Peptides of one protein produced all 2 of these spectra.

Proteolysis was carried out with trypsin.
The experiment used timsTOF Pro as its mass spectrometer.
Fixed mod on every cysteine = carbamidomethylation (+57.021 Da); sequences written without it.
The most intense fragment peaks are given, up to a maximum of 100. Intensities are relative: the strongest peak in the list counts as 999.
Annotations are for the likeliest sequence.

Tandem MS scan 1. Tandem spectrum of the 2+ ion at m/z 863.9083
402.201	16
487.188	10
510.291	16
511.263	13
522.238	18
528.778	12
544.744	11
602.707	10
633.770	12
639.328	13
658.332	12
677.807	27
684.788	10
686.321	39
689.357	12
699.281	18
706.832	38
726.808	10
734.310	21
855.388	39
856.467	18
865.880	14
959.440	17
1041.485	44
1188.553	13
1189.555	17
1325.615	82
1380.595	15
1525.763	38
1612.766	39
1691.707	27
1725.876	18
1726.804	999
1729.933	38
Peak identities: y4 (510.29) | y5 +E (639.33) | y8 +CIE (1041.49) | y9 +F (1188.55) | y10 +H (1325.62) | y11(2+) +S (706.83) | y12 +L (1525.76) | y13 +S (1612.77) | b4 (402.20) | b6 +HF (686.32) | b8 +CI (959.44) | b9(2+) +E (544.74) | b11 +EY (1380.60) | b12(2+) +S (734.31) | b5-NH3 (522.24) | a6 (658.33) | precursor-NH3(2+) (855.39) | precursor (1726.80) | y9 iso1 (1189.56)
Putative peptide: NSLSHFCIEEYSIK (very high, 99%)

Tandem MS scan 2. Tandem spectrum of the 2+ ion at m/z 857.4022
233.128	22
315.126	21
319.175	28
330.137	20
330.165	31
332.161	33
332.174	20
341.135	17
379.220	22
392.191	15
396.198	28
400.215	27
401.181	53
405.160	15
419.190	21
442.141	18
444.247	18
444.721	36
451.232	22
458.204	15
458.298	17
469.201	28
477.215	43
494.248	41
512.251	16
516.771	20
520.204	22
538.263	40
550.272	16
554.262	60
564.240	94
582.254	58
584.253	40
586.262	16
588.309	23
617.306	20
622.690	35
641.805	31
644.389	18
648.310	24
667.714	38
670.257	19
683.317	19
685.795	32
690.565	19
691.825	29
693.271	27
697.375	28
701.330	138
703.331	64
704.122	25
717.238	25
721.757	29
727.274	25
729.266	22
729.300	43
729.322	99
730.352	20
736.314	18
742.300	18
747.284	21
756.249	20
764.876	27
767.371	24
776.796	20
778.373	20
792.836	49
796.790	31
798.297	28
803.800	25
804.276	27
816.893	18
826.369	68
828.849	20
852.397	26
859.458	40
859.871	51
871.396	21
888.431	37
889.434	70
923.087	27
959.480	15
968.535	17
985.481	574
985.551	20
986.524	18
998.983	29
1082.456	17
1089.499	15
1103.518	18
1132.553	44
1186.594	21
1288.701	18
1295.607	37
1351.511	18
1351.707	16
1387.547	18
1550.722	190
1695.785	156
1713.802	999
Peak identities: y5 (617.31) | y7(2+) +SS (396.20) | y8 +P (888.43) | y8(2+) (444.72) | y9 +P (985.48) | y10 +F (1132.55) | y11 +Y (1295.61) | y11(2+) (648.31) | y12(2+) +S (691.83) | y14 +PA (1550.72) | b3 +YPA (332.16) | b4 +S (419.19) | b5 +Y (582.25) | b6 +F (729.32) | b7 +P (826.37) | y3-NH3 (392.19) | y8-NH3 (871.40) | y12-NH3(2+) (683.32) | y14-NH3(2+) (767.37) | b4-H2O (401.18) | b5-H2O (564.24) | a2 (233.13) | a5 (554.26) | a6 (701.33) | precursor (1713.80)
Putative peptide: YPASYFPPSSHAYAR (very high, 99%)

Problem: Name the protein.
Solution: Extracellular matrix protein 1-like (LOC113061992, A0A6P6LV18, Carassius auratus).

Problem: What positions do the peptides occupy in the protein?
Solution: YPASYFPPSSHAYAR (57-71), NSLSHFCIEEYSIK (109-122).

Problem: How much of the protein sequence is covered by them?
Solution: Out of 170 residues, 29; that is 17%.